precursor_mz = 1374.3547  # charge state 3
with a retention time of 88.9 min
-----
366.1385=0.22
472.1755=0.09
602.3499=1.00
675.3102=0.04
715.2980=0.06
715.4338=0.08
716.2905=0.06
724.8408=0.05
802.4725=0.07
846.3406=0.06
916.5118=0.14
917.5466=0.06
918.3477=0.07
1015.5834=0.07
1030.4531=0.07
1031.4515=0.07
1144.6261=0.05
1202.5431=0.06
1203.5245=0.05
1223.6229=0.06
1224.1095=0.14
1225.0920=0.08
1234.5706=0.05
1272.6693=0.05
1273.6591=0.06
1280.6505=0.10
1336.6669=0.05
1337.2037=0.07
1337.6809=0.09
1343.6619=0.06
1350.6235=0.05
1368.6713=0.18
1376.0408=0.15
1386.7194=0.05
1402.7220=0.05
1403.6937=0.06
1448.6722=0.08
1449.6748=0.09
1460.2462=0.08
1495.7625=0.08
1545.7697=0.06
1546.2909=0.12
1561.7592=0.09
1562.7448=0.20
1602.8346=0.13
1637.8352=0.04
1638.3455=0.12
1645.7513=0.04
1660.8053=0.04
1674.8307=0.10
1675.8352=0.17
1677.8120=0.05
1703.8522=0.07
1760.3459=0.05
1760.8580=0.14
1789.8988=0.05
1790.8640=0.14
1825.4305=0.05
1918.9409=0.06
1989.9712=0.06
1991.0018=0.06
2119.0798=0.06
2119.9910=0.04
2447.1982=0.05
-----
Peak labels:
y6+ 602.3499
y7+ +L 715.4338
y8+ +S 802.4725
y9+ +N 916.5118
y10+ +V 1015.5834
y11+ +Q[Deamidated] 1144.6261
y12+ +E 1273.6591
y13+ +E 1402.7220
y14+ +C[Carbamidomethyl] 1562.7448
y15+ +I 1675.8352
y16+ +D 1790.8640
y17+ +K 1918.9409
y18+ +A 1989.9712
y22+ 2447.1982
y22++ 1224.1095
y23++ +I 1280.6505
y24++ +L 1337.2037
y25++ +V 1386.7194
y26++ +F 1460.2462
y27++ +A 1495.7625
y28++ +T 1546.2909
y29++ +L 1602.8346
y30++ +A 1638.3455
y31++ +M 1703.8522
y33++ +KD 1825.4305
b4+ 472.1755
b6+ +KD 715.2980
b7+ +M 846.3406
b9+ +AL 1030.4531
b11+ +TA 1202.5431
b12++ +F 675.3102
b13+ +V 1448.6722
b13++ 724.8408
b14+ +L 1561.7592
b15+ +I 1674.8307
b22++ 1223.6229
b31++ 1760.3459
prec-NH3+++ 1368.6713
b9+ M+1 1031.4515
b13+ M+1 1449.6748
b31++ M+1 1760.8580
Shortlist:
#1 NNNEKDMALTAFVLISLQEAKDIC[Carbamidomethyl]EEQ[Deamidated]VNSLPGSITK: secure
Mods: carbamidomethylation on C24 and deamidation on Q27 | Calculated monoisotopic mass: 4120.0344 Da | Mass error: +1.9 ppm | Bond coverage: 24 of 36 | Order taken from the database: N1-E4, K5-D6, S16-E19, P32-K37

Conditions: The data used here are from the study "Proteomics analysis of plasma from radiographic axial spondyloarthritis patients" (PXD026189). The sample is from Homo sapiens. Plasma proteomics of biologic-naive axial spondyloarthritis patients before and during treatment with the TNF inhibitor adalimumab, sampled at baseline, day 3-5, week 2 and week 14. Patients were classified as responders or non-responders by ASAS20 at week 14 to find markers of treatment effect and response. Sample conditions: material: depleted plasma; treatment: adalimumab; clinical group: axial spondyloarthritis, non-responder. Proteolysis: trypsin. MS used: Q Exactive HF.